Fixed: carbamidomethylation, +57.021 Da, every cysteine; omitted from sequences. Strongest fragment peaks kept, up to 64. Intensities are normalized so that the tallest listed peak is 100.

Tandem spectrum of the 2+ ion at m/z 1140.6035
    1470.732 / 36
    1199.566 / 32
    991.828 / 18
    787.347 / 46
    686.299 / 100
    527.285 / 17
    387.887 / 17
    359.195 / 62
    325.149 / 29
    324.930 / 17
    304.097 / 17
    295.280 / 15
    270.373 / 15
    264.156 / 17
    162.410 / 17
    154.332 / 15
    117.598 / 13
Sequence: VAPGSTIALGTLVAEITPDDPS[+27.9949]K, speculative / VAPGSTIALGTLVAEITPDDPSK[+27.9949], speculative
These differ only in where the modification sits.
Observed mass: 2279.192 Da
Ion assignments (top candidate):
y3 359.20
PGSTIA internal 527.29
y6 686.30
y7 787.35
y14 1470.73

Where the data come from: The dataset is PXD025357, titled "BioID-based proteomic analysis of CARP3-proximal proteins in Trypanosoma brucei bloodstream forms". Organism of origin: Trypanosoma brucei. The sample: material: cells; time: bloodstream form. Digestion of the proteins employed trypsin. For these measurements the instrument was Q Exactive. Multiply charged fragments may be listed at their singly charged m/z, since the data were charge-deconvoluted.